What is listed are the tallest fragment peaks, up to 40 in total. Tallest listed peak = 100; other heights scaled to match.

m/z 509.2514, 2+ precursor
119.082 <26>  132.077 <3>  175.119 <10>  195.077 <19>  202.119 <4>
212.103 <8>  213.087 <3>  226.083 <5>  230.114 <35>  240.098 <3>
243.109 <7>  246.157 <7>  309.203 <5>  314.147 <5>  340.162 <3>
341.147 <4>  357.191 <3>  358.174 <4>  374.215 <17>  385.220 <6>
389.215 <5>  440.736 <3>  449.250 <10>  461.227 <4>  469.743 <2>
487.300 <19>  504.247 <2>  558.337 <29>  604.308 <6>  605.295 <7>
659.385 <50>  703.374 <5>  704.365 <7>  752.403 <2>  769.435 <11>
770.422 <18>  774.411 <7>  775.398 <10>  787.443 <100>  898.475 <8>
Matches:
- NQAVTN(deam)VDR - fairly high
Elemental formula: C40H68N14O17
Error: -0.4 ppm
Share of listed intensity explained: 12%
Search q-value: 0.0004
From protein: Chaperone protein DnaK (dnaK, P9WMJ9)
Position in protein: 56-64
Measured neutral mass: 1016.488 Da
Order not shown by the fragments: N1-Q2, V7-D8
Fragment ions: 775.398: y7, 175.119: y1, 605.295: y5, 243.109: b2, 704.365: y6, 314.147: b3, 226.083: b2-NH3, 389.215: y3, 504.247: y4

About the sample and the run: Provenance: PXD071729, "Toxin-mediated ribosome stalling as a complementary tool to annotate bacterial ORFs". Organism of origin: Mycobacterium tuberculosis H37Rv. Proteolysis was carried out with trypsin. Acquisition instrument: Orbitrap Eclipse.